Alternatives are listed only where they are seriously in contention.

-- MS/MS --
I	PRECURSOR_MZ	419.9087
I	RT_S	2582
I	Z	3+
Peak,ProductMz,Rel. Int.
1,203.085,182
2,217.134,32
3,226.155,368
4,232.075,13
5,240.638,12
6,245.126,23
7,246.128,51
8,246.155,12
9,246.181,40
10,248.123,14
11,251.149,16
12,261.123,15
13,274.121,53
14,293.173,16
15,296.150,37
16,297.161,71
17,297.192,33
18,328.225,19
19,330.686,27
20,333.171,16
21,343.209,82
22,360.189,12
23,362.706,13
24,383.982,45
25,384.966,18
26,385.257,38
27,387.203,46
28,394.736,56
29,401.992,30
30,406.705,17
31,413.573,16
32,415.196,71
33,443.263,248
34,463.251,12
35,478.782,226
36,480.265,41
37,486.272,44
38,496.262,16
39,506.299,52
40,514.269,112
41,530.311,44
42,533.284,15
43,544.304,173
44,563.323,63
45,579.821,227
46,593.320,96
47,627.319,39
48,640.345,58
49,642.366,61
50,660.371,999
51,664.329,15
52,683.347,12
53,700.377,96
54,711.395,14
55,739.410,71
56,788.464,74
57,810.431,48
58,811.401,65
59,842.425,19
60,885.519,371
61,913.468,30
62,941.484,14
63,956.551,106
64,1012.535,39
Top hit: VAMAPKPGPYVK (99%)
Modified residues: none; Formula: C59H96N14O14S; Precursor error: +7.3 ppm; From protein: Adenylyl cyclase-associated protein 1 (CAP1, Q01518); Taxon: Homo sapiens; Measured neutral mass: 1256.704 Da
Annotated peaks: 203.085 internal-AM, 226.155 internal-PK, 246.181 y2, 261.123 internal-PY, 274.121 internal-AMA, 297.192 internal-APK, 330.686 y6 2+, 360.189 internal-PYV, 394.736 y7 2+, 415.196 internal-PGPY, 443.263 y8 2+, 478.782 y9 2+, 506.299 y4, 514.269 internal-PGPYV, 544.304 y10 2+, 563.323 y5, 579.821 y11 2+, 640.345 internal-PKPGPY, 660.371 y6, 788.464 y7, 885.519 y8, 956.551 y9, 1012.535 b10

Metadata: Taxonomy: Homo sapiens. Sample conditions: run type: fraction series; material: cell lysate tryptic digest; method: 2D SCX-RP UHPLC-MS/MS, long gradients; fraction: SCX 500 mM salt step. Fragmentation mode: HCD.